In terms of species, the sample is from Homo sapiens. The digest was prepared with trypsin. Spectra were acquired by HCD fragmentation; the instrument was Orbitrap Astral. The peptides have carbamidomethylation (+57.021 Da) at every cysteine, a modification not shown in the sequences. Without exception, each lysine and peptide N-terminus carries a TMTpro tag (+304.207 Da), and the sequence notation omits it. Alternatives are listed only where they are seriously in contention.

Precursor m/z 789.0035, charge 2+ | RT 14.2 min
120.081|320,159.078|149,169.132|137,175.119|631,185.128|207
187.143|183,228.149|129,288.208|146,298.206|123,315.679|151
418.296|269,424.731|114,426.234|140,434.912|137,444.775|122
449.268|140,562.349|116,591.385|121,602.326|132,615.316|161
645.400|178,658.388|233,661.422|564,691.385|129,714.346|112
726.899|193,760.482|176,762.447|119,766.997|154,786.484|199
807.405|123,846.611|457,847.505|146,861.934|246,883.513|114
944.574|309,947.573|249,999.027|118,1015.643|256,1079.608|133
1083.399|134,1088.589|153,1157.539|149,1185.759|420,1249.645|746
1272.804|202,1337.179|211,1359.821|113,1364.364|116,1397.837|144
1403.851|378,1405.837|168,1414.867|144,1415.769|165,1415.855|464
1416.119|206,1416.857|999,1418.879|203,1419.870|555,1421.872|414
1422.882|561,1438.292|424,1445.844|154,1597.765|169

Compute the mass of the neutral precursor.
The calculation (m/z − 1.00728) × 2 returns 1575.992 Da.

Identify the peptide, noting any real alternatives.
SGLVLTSILTLR (99%)

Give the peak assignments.
175.119 y1 | 1185.759 y11 | 449.268 b2 | 562.349 b3 | 661.422 b4 | 944.574 b7-18

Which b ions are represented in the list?
b2, b3 and b4.

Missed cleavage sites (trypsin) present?
There are none.

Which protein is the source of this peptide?
Myelin-associated glycoprotein (MAG, P20916), residues 466 to 477.

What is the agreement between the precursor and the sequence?
Expected m/z 789.0015; deviation +2.5 ppm.